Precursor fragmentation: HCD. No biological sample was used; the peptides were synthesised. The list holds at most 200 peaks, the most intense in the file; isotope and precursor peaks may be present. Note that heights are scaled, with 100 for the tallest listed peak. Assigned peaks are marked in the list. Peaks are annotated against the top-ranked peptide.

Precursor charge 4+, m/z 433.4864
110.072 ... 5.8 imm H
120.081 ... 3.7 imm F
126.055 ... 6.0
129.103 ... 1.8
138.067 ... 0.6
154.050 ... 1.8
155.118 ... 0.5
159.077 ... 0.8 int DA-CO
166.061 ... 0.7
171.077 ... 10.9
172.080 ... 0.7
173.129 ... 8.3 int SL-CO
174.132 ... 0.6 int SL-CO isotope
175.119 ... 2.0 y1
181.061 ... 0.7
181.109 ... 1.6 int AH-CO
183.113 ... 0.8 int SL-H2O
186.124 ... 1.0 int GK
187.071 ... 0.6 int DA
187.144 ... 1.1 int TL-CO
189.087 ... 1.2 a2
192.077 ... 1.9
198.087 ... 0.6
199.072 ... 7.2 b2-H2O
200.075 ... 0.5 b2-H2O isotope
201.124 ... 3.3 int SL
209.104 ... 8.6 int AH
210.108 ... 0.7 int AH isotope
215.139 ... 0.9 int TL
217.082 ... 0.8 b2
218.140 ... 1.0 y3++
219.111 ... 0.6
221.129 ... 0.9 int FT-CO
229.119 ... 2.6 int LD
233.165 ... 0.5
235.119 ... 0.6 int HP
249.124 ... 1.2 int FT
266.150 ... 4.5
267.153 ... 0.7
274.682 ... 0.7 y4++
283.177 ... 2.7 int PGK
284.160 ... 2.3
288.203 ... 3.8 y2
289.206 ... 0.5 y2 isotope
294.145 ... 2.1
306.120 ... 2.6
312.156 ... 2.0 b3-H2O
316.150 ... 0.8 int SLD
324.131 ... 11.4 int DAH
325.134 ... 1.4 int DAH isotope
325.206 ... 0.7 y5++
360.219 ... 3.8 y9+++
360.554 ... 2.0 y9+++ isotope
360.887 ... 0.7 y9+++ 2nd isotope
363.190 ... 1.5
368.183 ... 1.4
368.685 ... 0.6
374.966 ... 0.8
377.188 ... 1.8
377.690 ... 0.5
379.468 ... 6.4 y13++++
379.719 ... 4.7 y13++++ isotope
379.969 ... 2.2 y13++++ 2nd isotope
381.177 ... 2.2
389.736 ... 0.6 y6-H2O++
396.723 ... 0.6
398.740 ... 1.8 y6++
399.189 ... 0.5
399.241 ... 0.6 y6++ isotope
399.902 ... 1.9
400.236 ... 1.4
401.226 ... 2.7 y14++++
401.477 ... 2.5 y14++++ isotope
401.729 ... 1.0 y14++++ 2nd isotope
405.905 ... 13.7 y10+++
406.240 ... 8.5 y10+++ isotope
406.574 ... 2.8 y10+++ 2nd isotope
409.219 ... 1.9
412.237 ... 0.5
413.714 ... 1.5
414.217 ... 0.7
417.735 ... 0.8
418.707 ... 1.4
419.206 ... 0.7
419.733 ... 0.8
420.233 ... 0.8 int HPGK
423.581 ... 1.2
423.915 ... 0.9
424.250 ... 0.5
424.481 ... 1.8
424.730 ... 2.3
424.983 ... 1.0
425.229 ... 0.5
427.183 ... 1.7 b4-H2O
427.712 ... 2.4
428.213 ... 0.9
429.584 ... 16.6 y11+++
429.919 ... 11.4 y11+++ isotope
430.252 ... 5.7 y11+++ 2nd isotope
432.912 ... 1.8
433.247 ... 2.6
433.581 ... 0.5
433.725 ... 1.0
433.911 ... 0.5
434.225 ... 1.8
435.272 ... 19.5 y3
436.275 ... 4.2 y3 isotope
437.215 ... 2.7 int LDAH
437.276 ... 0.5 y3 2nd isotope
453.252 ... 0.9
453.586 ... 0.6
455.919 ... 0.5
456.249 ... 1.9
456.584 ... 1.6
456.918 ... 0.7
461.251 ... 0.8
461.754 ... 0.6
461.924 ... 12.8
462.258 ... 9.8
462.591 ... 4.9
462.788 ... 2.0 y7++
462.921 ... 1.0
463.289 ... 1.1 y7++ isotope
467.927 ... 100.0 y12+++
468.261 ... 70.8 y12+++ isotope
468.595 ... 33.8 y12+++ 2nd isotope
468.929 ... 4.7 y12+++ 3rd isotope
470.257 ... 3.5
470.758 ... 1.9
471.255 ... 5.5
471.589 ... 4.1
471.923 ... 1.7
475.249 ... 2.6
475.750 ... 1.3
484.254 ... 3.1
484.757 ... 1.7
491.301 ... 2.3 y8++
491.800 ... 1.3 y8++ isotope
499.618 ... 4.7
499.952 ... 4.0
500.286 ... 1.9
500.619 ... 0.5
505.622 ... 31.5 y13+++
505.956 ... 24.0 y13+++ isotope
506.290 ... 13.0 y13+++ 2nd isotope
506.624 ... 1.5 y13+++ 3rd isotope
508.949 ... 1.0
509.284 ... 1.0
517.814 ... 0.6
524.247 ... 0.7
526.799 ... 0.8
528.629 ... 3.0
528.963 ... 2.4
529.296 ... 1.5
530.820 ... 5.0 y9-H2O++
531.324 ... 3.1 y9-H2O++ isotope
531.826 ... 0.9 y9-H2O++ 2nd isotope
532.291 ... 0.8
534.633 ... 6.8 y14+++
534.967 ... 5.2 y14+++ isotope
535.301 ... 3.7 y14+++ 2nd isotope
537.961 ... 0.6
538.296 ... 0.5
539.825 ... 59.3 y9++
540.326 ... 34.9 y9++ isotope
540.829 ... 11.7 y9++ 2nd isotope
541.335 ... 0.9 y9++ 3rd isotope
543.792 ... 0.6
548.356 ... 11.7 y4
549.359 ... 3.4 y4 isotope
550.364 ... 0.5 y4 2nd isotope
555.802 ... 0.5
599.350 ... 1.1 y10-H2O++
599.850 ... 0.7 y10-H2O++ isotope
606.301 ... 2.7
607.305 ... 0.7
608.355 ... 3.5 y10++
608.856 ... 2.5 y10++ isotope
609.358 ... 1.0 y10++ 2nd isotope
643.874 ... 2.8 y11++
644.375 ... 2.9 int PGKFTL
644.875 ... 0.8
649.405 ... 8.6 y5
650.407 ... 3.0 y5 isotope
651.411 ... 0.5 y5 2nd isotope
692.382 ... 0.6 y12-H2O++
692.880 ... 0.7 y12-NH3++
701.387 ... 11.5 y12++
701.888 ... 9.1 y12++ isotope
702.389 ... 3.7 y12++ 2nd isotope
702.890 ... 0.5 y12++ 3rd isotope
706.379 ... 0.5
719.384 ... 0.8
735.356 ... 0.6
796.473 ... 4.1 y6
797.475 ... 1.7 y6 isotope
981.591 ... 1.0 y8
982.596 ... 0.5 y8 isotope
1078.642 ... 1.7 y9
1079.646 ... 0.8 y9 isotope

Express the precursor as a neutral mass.
1729.916 Da, the result of (m/z minus 1.00728) times 4.

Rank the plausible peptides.
ESLDAHPGKFTLFIR
Confidence in the match: 99%